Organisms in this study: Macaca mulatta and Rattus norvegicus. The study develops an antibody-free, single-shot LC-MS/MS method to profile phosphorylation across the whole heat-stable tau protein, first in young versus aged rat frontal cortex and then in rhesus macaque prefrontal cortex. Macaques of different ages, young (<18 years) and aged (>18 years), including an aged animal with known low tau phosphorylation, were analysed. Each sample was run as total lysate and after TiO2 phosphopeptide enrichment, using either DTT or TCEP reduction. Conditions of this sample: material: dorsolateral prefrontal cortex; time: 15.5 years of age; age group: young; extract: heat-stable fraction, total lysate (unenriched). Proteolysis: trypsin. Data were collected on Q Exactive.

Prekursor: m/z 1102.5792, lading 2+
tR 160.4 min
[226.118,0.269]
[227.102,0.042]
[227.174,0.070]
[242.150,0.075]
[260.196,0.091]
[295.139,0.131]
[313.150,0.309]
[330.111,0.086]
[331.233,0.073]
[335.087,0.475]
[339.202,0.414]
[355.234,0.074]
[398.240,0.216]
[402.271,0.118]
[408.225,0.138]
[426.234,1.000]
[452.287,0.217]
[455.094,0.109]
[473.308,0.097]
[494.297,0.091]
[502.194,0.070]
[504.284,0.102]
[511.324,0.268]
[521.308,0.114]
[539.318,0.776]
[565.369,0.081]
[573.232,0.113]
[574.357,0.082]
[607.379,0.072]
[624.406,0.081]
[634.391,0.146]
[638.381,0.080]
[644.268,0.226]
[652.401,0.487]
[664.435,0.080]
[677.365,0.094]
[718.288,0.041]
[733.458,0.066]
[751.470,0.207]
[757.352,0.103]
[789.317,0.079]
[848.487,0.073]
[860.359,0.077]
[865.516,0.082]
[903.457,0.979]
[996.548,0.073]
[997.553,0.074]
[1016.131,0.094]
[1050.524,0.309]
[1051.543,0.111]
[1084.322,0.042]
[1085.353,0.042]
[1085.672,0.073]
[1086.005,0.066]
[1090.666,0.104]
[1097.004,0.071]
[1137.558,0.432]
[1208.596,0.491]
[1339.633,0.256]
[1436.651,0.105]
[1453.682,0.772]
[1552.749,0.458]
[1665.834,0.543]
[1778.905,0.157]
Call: SPQLILVNMASFPECTAAAIK, confident, 99%
Modifications: none
Theoretical neutral mass: 2203.1381 Da
Precursor mass error: +2.6 ppm
Intensity explained: 84%
Bond coverage: 16 of 20
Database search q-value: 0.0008
Observed mass: 2203.144 Da
Residues whose order the peaks leave open: S1-Q3, P13-E14, I20-K21
Marked peaks: 426.234 -> b4; 903.457 -> y9; 539.318 -> b5; 1453.682 -> y14; 1665.834 -> y16; 1208.596 -> y12; 652.401 -> b6; 1552.749 -> y15; 1137.558 -> y11; 339.202 -> int PQL; 1050.524 -> y10; 313.150 -> b3; 226.118 -> int PQ; 511.324 -> a5; 1339.633 -> y13; 452.287 -> int PQLI; 398.240 -> a4; 751.470 -> b7; 1778.905 -> y17; 634.391 -> b6-H2O; 408.225 -> b4-H2O; 295.139 -> b3-H2O; 402.271 -> y4; 521.308 -> b5-H2O; 573.232 -> int PECTAA; 1436.651 -> y14-NH3; 473.308 -> y5; 677.365 -> y7; 260.196 -> y2; 330.111 -> int PEC; 865.516 -> b8; 574.357 -> y6; 624.406 -> a6; 565.369 -> int PQLIL; 664.435 -> int PQLILV; 242.150 -> int QL; 355.234 -> int QLI; 997.553 -> b9 isotope; 331.233 -> y3; 848.487 -> b8-NH3; 996.548 -> b9; 502.194 -> int PECTA; 227.174 -> int LI; 733.458 -> b7-H2O; 227.102 -> int PE